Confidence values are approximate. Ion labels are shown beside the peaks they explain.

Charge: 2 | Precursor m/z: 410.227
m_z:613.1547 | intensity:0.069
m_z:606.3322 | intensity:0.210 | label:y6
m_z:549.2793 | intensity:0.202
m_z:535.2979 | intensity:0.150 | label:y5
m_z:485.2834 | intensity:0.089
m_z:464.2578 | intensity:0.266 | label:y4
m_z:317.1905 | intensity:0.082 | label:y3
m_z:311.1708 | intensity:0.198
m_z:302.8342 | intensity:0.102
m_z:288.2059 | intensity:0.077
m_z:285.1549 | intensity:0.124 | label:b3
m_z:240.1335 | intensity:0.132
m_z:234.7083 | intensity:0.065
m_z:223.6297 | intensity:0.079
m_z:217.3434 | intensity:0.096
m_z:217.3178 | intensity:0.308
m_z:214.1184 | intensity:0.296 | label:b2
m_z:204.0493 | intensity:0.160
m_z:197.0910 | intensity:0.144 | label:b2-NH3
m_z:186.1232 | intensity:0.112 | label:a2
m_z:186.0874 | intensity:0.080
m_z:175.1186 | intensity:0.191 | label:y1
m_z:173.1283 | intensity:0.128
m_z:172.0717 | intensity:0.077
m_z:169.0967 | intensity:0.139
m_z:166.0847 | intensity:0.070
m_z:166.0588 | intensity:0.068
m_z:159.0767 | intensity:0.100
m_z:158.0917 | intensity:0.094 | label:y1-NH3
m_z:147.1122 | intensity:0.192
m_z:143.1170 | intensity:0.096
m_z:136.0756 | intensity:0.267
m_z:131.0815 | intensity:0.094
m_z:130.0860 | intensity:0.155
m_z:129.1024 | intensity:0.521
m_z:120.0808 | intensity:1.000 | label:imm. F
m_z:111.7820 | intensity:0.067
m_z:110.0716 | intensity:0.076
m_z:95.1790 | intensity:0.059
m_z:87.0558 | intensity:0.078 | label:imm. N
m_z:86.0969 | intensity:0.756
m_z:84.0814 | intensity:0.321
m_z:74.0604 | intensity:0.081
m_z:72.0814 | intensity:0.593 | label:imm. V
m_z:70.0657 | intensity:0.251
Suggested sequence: VNAAFAAR
ID confidence: 99%
Modifications: none
Chemical formula: C36H58N12O10
Calculated mass: 818.4399 Da
Share of listed intensity explained: 39%
Bonds covered: 5 of 7
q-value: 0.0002
Protein match: Protein KRI1 homolog (Kri1, Q8VDQ9)
Taxon: Mus musculus
Observed mass: 818.439 Da
Order not fixed by the main ion series: V1-N2

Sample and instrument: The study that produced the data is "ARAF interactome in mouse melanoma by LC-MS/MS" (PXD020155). The sample material stems from Mus musculus. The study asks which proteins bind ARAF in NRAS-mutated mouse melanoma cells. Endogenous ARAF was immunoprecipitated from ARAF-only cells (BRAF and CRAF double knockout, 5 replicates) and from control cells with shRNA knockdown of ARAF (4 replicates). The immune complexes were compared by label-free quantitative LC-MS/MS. Sample details: strain: NRAS-mutated mouse melanoma cells; material: cultured melanoma cells; medium: HAM F-12 with 10% fetal bovine serum; extract: anti-ARAF immunoprecipitation, on-bead tryptic digest. The digesting enzyme was trypsin. The spectra come from Q Exactive HF-X, and fragmentation was by HCD.